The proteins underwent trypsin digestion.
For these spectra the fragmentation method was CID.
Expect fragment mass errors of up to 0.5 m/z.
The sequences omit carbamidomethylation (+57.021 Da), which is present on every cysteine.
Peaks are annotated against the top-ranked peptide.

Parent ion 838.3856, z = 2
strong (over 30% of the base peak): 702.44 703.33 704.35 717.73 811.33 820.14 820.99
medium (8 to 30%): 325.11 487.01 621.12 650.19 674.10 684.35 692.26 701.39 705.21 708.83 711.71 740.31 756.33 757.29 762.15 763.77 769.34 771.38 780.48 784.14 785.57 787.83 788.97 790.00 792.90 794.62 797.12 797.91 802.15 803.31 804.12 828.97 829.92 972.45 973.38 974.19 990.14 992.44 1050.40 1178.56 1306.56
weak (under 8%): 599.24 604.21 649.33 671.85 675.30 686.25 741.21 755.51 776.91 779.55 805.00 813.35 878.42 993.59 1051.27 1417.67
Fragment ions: y6 = 650.19, y8 = 878.42, y10 = 1050.40, y11 = 1178.56, y12 = 1306.56, y13^2 = 717.73, y13-NH3 = 1417.67, y10 13C = 1051.27
Match: LQQQQGDNNSSATER
Chance of being right: 0.90
Other possibilities: -
Modifications: none
Precursor mass error: +0.5 ppm
Intensity explained: 10%
Backbone bonds with an ion: 6 of 14
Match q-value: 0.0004
Neutral mass: 1674.757 Da
Residues the ladder does not order: L1-Q2, G6-D7, S10-R15